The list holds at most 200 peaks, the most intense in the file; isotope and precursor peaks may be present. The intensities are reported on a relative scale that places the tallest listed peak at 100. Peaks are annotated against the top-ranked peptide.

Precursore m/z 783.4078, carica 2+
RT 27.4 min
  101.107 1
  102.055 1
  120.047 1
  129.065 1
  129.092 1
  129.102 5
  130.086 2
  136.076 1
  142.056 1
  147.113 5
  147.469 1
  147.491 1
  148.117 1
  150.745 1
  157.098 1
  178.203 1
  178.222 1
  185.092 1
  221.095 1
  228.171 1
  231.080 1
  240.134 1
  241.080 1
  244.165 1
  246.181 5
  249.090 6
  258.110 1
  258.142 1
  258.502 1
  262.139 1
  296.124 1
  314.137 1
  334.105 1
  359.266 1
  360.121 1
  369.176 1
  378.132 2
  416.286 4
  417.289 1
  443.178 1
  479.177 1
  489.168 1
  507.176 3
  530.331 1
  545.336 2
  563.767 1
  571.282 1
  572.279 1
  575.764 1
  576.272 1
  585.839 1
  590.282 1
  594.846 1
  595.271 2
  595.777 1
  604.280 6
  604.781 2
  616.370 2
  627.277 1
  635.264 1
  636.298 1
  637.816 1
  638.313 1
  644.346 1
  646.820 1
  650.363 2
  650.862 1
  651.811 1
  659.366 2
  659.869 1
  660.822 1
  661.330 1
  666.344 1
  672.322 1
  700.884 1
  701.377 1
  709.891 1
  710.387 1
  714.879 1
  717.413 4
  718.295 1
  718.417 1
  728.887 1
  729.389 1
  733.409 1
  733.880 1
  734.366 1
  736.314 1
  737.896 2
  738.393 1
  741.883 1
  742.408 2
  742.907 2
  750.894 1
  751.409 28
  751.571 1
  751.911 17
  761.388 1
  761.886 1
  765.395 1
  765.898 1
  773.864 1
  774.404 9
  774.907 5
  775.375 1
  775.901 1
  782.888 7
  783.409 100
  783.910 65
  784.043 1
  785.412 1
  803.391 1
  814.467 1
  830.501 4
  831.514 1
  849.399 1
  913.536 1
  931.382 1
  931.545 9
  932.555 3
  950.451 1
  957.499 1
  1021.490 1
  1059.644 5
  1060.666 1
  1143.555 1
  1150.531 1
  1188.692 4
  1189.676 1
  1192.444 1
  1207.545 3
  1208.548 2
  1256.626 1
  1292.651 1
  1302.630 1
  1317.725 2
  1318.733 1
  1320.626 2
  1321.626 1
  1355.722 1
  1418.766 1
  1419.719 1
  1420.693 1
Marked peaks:
783.409	parent++
783.910	parent++ 13C
751.409	parent-CH4SO++
751.911	parent-CH4SO++ 13C
774.404	parent-H2O++
931.545	y9
249.090	b2
604.280	b11++
246.181	y2
774.907	parent-H2O++ 13C
147.113	y1
129.102	y1-H2O
1059.644	y10
717.413	y7
830.501	y8
1188.692	y11
416.286	y4
1207.545	b11
932.555	y9 13C
507.176	b4
595.271	b11-H2O++
616.370	y6
378.132	b3
604.781	b11++ 13C
1320.626	b12
1317.725	y12
130.086	y1-NH3
650.363	y12-H2O++
1208.548	b11 13C
545.336	y5
659.366	y12++
709.891	y13++
736.314	b6
1189.676	y11 13C
849.399	b7
443.178	b4-CH4SO
1419.719	b13
650.862	y12-H2O++ 13C
1256.626	b12-CH4SO
594.846	y11++
595.777	b11-H2O++ 13C
660.822	b12++
659.869	y12++ 13C
1318.733	y12 13C
672.322	b6-CH4SO
718.417	y7 13C
635.264	b5
1150.531	b10
913.536	y9-H2O
221.095	a2
240.134	internal EK-H2O
231.080	b2-H2O
710.387	y13++ 13C
489.168	b4-H2O
700.884	y13-H2O++
1321.626	b12 13C
1143.555	b11-CH4SO
530.331	y10++
1021.490	b9
359.266	y3
701.377	y13-H2O++ 13C
360.121	b3-H2O
785.412	b7-CH4SO
950.451	b8
1302.630	b12-H2O
831.514	y8 13C
1292.651	a12
185.092	b2-CH4SO
661.330	b12++ 13C
479.177	a4
576.272	b10++ 13C
651.811	b12-H2O++
1418.766	y13
585.839	y11-H2O++
1355.722	b13-CH4SO
228.171	y2-H2O
102.055	imm(E)
957.499	b9-CH4SO
417.289	y4 13C
258.110	internal AEG
314.137	b3-CH4SO
575.764	b10++
258.142	internal EK
148.117	y1 13C
101.107	imm(K)
120.047	a1
Proposed peptide: M(+15.99)TEEKTLTAEGLVK
Match confidence: confident
PTMs: oxidation on M1 | Bond coverage: 13 of 13 | Precursor neutral mass: 1564.801 Da

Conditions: Spectra from Orbitrap Fusion ETD, fragmentation method HCD. Source: synthetic peptides.